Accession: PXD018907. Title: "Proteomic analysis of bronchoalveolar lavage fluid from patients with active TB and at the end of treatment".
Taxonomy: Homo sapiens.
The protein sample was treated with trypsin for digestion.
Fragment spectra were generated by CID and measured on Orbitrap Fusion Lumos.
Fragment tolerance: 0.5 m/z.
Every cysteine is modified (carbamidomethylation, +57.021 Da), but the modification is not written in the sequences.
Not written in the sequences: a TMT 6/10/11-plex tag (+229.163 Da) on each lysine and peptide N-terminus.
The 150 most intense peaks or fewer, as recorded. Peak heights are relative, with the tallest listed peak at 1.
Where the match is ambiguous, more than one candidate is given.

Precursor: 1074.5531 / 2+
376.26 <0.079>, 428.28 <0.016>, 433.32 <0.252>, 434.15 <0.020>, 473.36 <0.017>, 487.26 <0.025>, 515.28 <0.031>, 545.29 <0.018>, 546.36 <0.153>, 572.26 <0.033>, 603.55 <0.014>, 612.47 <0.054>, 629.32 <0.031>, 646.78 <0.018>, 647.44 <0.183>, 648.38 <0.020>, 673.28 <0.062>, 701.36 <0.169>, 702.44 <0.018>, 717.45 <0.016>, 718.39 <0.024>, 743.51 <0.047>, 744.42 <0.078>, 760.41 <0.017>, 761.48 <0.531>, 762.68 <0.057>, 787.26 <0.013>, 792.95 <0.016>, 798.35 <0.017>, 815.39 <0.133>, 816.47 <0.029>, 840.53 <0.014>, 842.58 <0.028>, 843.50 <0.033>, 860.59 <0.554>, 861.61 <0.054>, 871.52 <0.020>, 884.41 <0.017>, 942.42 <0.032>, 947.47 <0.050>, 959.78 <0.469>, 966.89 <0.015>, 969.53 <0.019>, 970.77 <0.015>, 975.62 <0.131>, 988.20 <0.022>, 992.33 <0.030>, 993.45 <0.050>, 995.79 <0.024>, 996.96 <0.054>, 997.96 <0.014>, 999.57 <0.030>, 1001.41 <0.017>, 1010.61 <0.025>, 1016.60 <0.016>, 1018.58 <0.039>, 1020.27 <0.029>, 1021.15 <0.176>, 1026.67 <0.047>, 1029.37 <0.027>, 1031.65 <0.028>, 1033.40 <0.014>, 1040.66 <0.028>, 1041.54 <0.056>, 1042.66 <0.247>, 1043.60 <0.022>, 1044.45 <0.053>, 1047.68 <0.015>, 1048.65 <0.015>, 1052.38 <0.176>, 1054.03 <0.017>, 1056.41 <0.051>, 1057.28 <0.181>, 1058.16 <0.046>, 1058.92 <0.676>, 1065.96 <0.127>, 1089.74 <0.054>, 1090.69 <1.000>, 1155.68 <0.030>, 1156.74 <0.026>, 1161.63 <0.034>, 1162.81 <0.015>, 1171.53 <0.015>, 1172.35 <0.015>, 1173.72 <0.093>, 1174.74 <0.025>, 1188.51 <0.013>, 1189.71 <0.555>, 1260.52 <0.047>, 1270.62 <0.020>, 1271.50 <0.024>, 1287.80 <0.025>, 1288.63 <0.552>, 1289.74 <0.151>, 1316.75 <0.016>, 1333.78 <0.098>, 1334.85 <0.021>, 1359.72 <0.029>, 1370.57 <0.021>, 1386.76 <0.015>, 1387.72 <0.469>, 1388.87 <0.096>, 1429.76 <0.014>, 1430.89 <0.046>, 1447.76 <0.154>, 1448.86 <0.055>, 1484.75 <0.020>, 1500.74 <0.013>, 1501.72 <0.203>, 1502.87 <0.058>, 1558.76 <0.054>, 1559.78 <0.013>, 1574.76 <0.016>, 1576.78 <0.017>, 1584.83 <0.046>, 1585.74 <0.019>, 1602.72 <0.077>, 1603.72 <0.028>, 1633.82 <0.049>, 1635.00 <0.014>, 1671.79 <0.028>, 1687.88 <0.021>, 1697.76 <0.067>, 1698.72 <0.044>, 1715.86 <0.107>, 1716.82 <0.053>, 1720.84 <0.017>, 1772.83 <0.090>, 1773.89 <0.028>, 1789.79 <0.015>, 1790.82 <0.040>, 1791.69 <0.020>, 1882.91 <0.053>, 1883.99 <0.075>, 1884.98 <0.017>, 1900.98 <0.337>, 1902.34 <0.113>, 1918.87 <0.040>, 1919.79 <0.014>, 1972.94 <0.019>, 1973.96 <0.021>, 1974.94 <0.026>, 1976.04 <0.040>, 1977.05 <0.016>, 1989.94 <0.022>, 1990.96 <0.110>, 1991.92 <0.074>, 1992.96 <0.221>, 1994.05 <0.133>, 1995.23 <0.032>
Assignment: Q[Ammonia-loss]SSGENCDVVVNTLGK (confidence 55%); alternatively QSSGEN[Ammonia-loss]CDVVVNTLGK (confidence 10%)
Precursor neutral mass: 2147.092 Da
Peak identities (top candidate): 376.26 y1, 433.32 y2, 434.15 y2 M+1, 487.26 a3, 515.28 b3, 546.36 y3, 572.26 b4, 647.44 y4, 648.38 y4 M+1, 673.28 a5, 701.36 b5, 702.44 b5 M+1, 743.51 y5-H2O, 744.42 y5-NH3, 761.48 y5, 762.68 y5 M+1, 815.39 b6, 816.47 b6 M+1, 842.58 y6-H2O, 843.50 y6-NH3, 860.59 y6, 861.61 y6 M+1, 947.47 a7, 959.78 y7, 975.62 b7, 1040.66 y8-H2O, 1058.92 y8, 1155.68 y9-H2O, 1173.72 y9, 1174.74 y9 M+1, 1189.71 b9, 1270.62 b10-H2O, 1271.50 b10-NH3, 1288.63 b10, 1289.74 b10 M+1, 1333.78 y10, 1334.85 y10 M+1, 1359.72 a11, 1370.57 b11-NH3, 1387.72 b11, 1388.87 b11 M+1, 1430.89 y11-NH3, 1447.76 y11, 1448.86 y11 M+1, 1484.75 b12-NH3, 1501.72 b12, 1502.87 b12 M+1, 1558.76 y12-H2O, 1584.83 b13-H2O, 1602.72 b13, 1603.72 b13 M+1, 1633.82 y13, 1635.00 y13 M+1, 1687.88 a14, 1697.76 b14-H2O, 1698.72 b14-H2O M+1, 1715.86 b14, 1716.82 b14 M+1, 1772.83 b15, 1773.89 b15 M+1